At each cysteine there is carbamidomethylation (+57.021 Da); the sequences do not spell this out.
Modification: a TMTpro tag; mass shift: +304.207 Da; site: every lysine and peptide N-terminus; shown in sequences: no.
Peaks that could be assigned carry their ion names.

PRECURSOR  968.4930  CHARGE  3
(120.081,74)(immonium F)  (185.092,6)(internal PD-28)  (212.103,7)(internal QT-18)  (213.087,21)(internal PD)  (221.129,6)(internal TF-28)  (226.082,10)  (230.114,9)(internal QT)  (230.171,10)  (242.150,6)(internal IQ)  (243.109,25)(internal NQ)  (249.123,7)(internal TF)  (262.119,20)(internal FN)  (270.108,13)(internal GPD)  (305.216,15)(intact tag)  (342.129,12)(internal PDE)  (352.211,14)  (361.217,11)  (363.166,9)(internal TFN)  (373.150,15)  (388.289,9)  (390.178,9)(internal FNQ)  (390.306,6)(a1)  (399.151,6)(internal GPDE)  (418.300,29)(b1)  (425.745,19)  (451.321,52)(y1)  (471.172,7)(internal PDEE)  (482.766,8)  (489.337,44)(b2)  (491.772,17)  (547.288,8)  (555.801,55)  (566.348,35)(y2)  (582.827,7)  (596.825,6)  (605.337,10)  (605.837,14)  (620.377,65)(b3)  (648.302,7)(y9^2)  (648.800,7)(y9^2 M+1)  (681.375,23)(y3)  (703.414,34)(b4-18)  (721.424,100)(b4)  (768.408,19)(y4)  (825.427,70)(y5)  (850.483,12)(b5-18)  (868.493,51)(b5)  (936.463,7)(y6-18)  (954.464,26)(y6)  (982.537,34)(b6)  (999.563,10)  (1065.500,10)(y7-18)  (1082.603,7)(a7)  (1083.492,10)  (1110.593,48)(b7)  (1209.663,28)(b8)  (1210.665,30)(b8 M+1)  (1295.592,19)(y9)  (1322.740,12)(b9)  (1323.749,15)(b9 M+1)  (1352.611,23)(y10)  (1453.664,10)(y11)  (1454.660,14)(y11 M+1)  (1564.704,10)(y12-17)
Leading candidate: LAMTFNQVIQTGPDEEGSDDK
ID confidence: very strong
Other candidates: none
Modifications: only the fixed ones
Molecular formula: C112[13C]14H201N27[15N]4O44S
Calculated monoisotopic mass: 2902.4515 Da
From protein: Importin-7 (IPO7, O95373)
Residues: 584-604
Organism: Homo sapiens
Measured neutral mass: 2902.457 Da

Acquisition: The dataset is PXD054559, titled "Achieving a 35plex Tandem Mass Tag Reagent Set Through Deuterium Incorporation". Sample species: Homo sapiens. Cell lysis in 8 M urea/EPPS, reduction (TCEP), alkylation (iodoacetamide), chloroform-methanol precipitation, Lys-C/trypsin digestion, TMTpro/TMTproD labelling with bridge channel, pooling, Sep-Pak desalting; Orbitrap Exploris 480 / Eclipse LC-MS/MS. Sample details: material: cells. Protease: trypsin. The technique used to fragment the peptides was HCD.